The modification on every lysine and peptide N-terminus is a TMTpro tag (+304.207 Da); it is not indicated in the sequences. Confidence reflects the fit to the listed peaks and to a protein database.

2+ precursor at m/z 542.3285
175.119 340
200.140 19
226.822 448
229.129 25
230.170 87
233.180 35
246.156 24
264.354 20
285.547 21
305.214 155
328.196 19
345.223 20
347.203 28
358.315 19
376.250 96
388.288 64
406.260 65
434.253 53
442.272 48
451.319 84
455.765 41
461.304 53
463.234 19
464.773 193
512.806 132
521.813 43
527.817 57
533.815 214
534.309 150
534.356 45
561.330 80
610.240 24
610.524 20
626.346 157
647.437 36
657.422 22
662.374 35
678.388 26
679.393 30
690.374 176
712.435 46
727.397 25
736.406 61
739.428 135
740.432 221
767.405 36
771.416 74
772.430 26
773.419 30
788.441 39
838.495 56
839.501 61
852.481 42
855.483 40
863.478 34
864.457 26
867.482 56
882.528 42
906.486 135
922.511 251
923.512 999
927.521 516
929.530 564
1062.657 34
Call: TYGIVAR
Confidence: 95%
Mods: only the fixed ones | Monoisotopic mass: 1082.6409 Da | Precursor error: +1.4 ppm | Share of listed intensity explained: 18% | Backbone bonds with an ion: 5 of 6 | From protein: Putative signal peptide protein (Bd2809, Q6MJG8) | Species: Bdellovibrio bacteriovorus
Ions assigned: 175.119 y1+ | 246.156 y2+ | 345.223 y3+ | 678.388 y6+ | 406.260 b1+ | 626.346 b3+ | 739.428 b4+ | 838.495 b5+ | 229.129 y2-NH3+ | 328.196 y3-NH3+ | 533.815 p-NH3++ | 305.214 intact tag

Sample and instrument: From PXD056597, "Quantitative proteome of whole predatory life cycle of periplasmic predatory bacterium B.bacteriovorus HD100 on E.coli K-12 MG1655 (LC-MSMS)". Species: Bdellovibrio bacteriovorus HD100. The protease used was trypsin. Measured on Orbitrap Fusion Lumos.